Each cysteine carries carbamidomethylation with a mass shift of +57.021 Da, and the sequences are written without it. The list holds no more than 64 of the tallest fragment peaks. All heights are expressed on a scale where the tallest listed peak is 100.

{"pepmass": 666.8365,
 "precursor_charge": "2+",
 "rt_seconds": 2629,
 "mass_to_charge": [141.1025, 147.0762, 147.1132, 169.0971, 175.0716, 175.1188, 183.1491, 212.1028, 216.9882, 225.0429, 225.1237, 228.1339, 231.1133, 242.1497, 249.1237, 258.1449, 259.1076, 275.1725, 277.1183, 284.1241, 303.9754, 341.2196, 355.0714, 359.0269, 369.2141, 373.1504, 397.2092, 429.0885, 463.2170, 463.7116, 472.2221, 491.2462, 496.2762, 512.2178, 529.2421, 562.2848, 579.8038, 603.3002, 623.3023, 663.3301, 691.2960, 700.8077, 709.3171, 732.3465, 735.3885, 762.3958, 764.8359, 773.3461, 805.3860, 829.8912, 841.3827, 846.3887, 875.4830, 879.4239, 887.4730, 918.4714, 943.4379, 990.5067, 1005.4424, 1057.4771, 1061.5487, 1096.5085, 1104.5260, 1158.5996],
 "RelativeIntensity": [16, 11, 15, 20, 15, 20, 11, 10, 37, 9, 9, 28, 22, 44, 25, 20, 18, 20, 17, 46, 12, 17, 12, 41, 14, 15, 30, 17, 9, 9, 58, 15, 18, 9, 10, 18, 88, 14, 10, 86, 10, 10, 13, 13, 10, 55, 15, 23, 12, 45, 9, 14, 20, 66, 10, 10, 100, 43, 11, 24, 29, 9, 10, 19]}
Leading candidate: SSPADLVTATDQK
Chance of being right: 99%
Alternatives: -
Mods: none
Monoisotopic mass: 1331.6569 Da
Intensity explained: 37%
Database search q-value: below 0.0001
Species: Bos taurus
Labelled peaks: 579.80 y11++, 663.33 y6, 762.40 y7, 284.12 internal PAD, 990.51 y9, 397.21 internal PADL, 1061.55 y10, 875.48 y8, 275.17 y2, 258.14 y2-NH3, 1158.60 y11, 562.28 y5, 496.28 internal PADLV, 491.25 y4, 147.11 y1, 175.07 b2, 147.08 a2
Probable co-eluting peptide: EFNPNEQNWR [z=2] - 175.12 y1, 277.12 b2, 603.30 y4, 732.35 y5, 846.39 y6, 943.44 y7, 1057.48 y8

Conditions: The sample under study is from Bos taurus. Conditions of this sample: material: testes parenchyma. The digesting enzyme was trypsin. Tandem mass spectra were obtained on Q Exactive by means of HCD fragmentation.